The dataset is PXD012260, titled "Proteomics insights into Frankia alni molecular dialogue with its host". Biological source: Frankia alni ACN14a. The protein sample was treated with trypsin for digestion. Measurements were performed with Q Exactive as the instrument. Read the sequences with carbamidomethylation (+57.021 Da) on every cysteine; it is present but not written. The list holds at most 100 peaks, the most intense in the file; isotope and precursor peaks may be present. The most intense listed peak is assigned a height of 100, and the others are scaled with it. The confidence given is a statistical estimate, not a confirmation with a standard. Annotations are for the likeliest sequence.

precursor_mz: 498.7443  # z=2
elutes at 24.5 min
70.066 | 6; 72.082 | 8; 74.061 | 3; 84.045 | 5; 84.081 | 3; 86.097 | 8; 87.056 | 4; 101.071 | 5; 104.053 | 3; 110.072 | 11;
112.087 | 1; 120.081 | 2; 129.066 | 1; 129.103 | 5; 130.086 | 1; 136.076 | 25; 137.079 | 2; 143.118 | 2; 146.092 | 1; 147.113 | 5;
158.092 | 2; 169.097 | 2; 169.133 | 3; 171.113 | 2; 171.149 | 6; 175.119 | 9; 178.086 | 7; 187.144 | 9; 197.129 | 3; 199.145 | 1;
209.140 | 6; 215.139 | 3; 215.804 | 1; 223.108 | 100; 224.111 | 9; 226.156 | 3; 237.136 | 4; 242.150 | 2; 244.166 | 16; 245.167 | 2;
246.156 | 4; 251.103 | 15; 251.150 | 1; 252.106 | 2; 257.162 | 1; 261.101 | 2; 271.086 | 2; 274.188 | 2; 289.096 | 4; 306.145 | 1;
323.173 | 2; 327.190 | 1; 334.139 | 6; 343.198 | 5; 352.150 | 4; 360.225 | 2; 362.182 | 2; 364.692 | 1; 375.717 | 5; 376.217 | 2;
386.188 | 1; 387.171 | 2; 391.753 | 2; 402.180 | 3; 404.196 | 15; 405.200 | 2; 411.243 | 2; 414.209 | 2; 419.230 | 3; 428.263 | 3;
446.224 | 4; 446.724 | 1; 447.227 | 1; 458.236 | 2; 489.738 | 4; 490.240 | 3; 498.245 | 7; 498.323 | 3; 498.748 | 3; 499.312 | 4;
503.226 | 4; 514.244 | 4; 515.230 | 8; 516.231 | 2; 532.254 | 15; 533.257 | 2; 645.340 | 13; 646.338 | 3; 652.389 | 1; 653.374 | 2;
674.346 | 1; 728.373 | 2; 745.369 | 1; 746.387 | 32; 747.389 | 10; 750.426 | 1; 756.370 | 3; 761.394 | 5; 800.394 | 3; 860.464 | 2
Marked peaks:
immonium P	70.066
immonium T	74.061
immonium Q-NH3	84.045
immonium K-NH3	84.081
immonium L/I	86.097
immonium Q	101.071
y1-H2O	129.103
y1-NH3	130.086
immonium Y	136.076
immonium Y iso1	137.079
y1	147.113
internal-TL-CO	187.144
internal-TL-H2O	197.129
internal-TL	215.139
a2	223.108
a2 iso1	224.111
y2-H2O	226.156
internal-LQ	242.150
y2	244.166
y2 iso1	245.167
b2	251.103
b2 iso1	252.106
internal-QC-CO	261.101
internal-QC	289.096
y5++	323.173
b3-H2O	334.139
internal-TLQ	343.198
b3	352.150
y6-H2O++	364.692
y3-H2O	386.188
y3-NH3	387.171
internal-LQC	402.180
y3	404.196
y3 iso1	405.200
y7-H2O++	446.224
y7-H2O++ iso1	446.724
y7-H2O++ iso2	447.227
precursor-H2O++	489.738
precursor-H2O++ iso1	490.240
precursor++	498.748
internal-TLQC	503.226
y4-H2O	514.244
y4-NH3	515.230
y4-NH3 iso1	516.231
y4	532.254
y4 iso1	533.257
y5	645.340
y5 iso1	646.338
y6-H2O	728.373
y6	746.387
y6 iso1	747.389
Rank 1: SYTLQCPK - 99%
Elemental formula: C43H69N11O14S
Error: -0.6 ppm
Intensity explained: 73%
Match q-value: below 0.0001
Protein: Transcription factor zinc-finger domain-containing protein (FRAAL1615, Q0RQA6)
Protein positions: 2-9
Measured neutral mass: 995.474 Da